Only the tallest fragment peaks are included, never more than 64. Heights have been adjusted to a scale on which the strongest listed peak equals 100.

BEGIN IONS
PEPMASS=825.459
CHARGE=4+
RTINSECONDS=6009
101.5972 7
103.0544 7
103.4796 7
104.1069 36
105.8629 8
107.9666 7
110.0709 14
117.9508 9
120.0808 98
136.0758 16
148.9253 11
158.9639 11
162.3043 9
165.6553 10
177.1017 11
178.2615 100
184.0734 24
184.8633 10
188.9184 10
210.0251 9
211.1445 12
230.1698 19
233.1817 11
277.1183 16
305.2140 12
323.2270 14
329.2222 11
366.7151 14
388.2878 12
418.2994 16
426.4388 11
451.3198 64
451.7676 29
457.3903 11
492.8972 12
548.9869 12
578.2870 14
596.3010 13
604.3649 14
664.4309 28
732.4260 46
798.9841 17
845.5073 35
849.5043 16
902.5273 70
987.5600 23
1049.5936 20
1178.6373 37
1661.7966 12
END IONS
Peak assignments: y1 = 451.3198 | y3 = 664.4309 | y9^2 = 798.9841 | y10^2 = 849.5043 | y12^2 = 987.5600 | b1 = 418.2994 | b3 = 604.3649 | b4 = 732.4260 | b5 = 845.5073 | b6 = 902.5273 | b7 = 1049.5936 | b8 = 1178.6373 | FE internal = 277.1183 | imm(F) = 120.0808 | whole tag = 305.2140
Top hit: [+304.2071]-LGEQLGFEFFETSAK[+304.2071]DNINVK[+304.2071]
Conf.: 0.99
Close rivals: n/a
Modified residues: a TMTpro tag on the N-terminus, a TMTpro tag on K15 and a TMTpro tag on K21
Calculated monoisotopic mass: 3297.8067 Da
Matched intensity: 50%
Bonds covered: 12 of 20
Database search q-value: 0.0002
Protein's organism: Mus musculus
Neutral mass: 3297.807 Da
Stretches of unproven order: G2-E3, F10-E11, S13-I18, N19-V20

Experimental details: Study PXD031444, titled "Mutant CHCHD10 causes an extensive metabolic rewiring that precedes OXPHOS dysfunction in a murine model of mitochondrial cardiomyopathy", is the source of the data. Taxon: Mus musculus. The sample: material: heart. Proteins were cut into peptides with trypsin. Instrument: Orbitrap Fusion Lumos (fragmentation by HCD).